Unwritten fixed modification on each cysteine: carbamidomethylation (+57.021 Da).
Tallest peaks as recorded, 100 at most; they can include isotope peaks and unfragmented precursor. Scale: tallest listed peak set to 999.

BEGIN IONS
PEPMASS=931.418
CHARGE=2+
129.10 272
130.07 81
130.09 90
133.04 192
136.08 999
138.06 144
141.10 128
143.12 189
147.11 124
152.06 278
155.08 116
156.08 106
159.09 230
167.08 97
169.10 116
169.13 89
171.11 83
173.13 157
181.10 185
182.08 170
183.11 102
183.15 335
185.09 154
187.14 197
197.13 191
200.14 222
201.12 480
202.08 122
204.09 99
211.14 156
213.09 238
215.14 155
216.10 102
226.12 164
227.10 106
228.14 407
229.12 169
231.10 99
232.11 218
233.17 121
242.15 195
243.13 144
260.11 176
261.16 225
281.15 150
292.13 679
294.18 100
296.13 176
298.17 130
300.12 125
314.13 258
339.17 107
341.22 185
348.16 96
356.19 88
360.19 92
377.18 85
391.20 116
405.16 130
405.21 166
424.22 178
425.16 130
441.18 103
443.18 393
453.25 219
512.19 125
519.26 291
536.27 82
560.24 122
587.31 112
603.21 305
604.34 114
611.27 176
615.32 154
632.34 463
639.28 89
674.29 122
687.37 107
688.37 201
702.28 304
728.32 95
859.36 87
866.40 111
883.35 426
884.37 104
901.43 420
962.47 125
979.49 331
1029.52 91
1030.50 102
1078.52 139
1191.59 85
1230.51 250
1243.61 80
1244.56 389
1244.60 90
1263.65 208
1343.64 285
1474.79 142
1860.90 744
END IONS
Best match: YQLNLPSYPDTECVY
Assignment confidence: near certain, 99%
Elemental formula: C84H120N18O28S
Theoretical neutral mass: 1860.8240 Da
Protein match: NAD(P)H-hydrate epimerase (Naxe, Q8K4Z3)
Measured neutral mass: 1860.821 Da
Termini: one end was not made by the enzyme
Order not shown by the fragments: Y1-Q2, P6-Y8, P9-E12
Interpreted peaks: Imm-C(cam) at 133.04; Imm-Y at 136.08; y1 at 182.08; y2 at 281.15; b2 at 292.13; PDT-H2O internal at 296.13; LPS internal at 298.17; PDT internal at 314.13; LNL internal at 341.22; PSY internal at 348.16; QLN internal at 356.19; b3 at 405.21; y3 at 441.18; PDTE internal at 443.18; b4 at 519.26; PSYPD internal at 560.24; PDTEC internal at 603.21; a5 at 604.34; b5-NH3 at 615.32; b5 at 632.34; PDTECV internal at 702.28; y7 at 883.35; b8-NH3 at 962.47; b8 at 979.49; y10 at 1230.51

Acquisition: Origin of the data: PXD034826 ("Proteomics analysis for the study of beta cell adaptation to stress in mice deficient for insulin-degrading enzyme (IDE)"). The sample was taken from Mus musculus. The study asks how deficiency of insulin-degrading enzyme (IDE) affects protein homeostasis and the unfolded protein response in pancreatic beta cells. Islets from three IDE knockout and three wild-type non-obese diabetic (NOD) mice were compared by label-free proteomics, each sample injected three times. Sample conditions: strain: NOD; material: pancreatic islets. Digestion of the proteins employed trypsin. Source instrument: timsTOF. Charge deconvolution was applied to those fragments whose charge was readable.